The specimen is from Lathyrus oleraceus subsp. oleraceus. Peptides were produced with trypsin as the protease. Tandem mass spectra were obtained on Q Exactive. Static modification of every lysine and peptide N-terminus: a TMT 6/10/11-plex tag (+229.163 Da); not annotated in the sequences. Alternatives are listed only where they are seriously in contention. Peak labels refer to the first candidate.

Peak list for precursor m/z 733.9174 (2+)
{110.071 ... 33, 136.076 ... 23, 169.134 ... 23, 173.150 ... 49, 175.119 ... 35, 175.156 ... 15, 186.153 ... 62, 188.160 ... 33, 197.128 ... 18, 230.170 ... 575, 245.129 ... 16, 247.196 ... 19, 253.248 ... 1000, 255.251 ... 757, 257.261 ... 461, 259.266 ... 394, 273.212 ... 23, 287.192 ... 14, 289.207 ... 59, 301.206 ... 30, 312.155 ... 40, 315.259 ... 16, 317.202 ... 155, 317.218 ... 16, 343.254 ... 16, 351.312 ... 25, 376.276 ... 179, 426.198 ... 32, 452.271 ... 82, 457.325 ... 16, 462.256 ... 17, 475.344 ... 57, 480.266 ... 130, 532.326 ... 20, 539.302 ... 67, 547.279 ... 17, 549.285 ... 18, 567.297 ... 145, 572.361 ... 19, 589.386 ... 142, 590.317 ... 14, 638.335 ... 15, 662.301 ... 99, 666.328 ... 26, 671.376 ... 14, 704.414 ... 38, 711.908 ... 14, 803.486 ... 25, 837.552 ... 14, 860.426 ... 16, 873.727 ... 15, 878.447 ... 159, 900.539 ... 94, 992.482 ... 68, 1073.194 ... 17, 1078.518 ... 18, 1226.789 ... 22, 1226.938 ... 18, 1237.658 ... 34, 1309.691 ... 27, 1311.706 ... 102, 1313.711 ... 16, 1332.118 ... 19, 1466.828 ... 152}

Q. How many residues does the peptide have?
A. 9 residues long.

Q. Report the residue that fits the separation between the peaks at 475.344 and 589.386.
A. It works out to 114.042, which fits asparagine (N) (residue mass 114.043).

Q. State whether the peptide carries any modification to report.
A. No, nothing to report.

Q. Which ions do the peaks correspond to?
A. 376.276 = y1 +K, 475.344 = y2 +V, 589.386 = y3 +N, 704.414 = y4 +D, 803.486 = y5 +V, 900.539 = y6 +P, 317.202 = b1 +S, 480.266 = b2 +Y, 567.297 = b3 +S, 878.447 = b6 +PVD, 992.482 = b7 +N, 572.361 = y3-NH3, 462.256 = b2-H2O, 549.285 = b3-H2O, 289.207 = a1, 452.271 = a2, 539.302 = a3, 1466.828 = p, 312.155 = int PVD, 426.198 = int PVDN, 136.076 = imm. Y, 230.170 = cleaved tag

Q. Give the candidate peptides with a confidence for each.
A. SYSPVDNVK (0.99)

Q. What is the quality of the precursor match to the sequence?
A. The expected m/z is 733.9164, making the error +1.4 ppm.